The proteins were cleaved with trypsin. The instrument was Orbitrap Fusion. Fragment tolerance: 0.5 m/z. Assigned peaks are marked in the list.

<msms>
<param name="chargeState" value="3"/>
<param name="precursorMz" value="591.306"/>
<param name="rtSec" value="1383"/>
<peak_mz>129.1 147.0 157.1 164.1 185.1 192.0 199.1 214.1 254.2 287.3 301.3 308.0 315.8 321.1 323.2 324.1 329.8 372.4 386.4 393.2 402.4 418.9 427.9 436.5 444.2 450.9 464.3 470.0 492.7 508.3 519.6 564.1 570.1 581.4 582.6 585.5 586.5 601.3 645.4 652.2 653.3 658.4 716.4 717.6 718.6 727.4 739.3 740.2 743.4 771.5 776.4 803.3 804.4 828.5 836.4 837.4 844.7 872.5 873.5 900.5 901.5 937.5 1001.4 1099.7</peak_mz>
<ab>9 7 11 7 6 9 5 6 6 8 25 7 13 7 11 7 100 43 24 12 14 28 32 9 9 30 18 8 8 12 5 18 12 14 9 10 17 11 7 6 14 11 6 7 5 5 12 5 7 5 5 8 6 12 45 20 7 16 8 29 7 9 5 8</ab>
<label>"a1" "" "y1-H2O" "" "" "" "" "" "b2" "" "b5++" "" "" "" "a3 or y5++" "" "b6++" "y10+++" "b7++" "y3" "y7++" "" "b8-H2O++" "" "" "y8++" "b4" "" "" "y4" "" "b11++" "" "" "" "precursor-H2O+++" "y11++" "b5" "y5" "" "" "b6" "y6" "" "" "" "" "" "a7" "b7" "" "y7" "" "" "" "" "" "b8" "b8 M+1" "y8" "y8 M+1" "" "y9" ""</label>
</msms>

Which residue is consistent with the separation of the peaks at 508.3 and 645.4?
A difference of 137.1 is observed; it matches histidine (H), residue mass 137.1.

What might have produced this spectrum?
1. RPPLHGLTPSAHDM[Oxidation]AR (confidence 0.99)

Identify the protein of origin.
Acyl-CoA dehydrogenase FadE36 (fadE36, I7FMQ8), residues 54 to 69.

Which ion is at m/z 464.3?
The peak at m/z 464.3 belongs to b4, i.e. the first 4 residues (RPPL), charge 1+.

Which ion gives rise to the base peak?
The ion observed at m/z 329.8 is b6++. It represents the first 6 residues (RPPLHG), charge 2+.

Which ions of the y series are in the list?
y3, y4, y5, y6, y7, y8, y9, y10 and y11.